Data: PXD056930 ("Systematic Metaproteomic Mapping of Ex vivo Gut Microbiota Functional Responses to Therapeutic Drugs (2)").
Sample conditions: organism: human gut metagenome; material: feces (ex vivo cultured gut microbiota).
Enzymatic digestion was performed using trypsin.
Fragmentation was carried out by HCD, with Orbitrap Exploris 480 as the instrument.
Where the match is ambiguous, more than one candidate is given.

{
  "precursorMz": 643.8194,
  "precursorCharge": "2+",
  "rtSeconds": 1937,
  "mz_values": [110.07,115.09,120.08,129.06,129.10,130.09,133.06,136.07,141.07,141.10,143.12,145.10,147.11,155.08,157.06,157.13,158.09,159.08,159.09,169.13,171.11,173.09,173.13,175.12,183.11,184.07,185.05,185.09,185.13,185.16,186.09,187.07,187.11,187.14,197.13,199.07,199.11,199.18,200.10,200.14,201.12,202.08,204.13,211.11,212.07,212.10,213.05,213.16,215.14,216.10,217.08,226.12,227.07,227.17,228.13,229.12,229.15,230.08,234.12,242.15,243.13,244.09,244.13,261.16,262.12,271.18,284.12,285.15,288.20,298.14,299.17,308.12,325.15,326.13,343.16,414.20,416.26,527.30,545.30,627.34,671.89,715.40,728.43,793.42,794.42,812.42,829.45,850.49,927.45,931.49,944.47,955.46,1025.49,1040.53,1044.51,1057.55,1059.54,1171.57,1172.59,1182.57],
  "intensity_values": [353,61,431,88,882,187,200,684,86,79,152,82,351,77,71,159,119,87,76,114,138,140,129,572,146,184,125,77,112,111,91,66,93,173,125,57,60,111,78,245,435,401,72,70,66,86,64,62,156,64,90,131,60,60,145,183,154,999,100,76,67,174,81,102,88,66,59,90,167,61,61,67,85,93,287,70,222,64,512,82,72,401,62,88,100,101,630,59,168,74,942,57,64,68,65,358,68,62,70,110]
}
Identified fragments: 175.12: y1 +R, 288.20: y2 +L, 416.26: y3 +Q, 545.30: y4 +E, 715.40: y6 +AV, 829.45: y7 +N, 944.47: y8 +D, 1057.55: y9 +L, 1172.59: y10 +N[Deamidated], 230.08: b2 +NN[Deamidated], 343.16: b3 +L, 158.09: y1-NH3, 271.18: y2-NH3, 627.34: y5-NH3, 812.42: y7-NH3, 927.45: y8-NH3, 1040.53: y9-NH3, 212.07: b2-H2O, 213.05: b2-NH3, 325.15: b3-H2O, 326.13: b3-NH3, 202.08: a2, 285.15: internal NAV
Likeliest peptide: NN[Deamidated]LDNAVEQLR
Certainty: fair
Runners-up: N[Deamidated]NLDNAVEQLR - speculative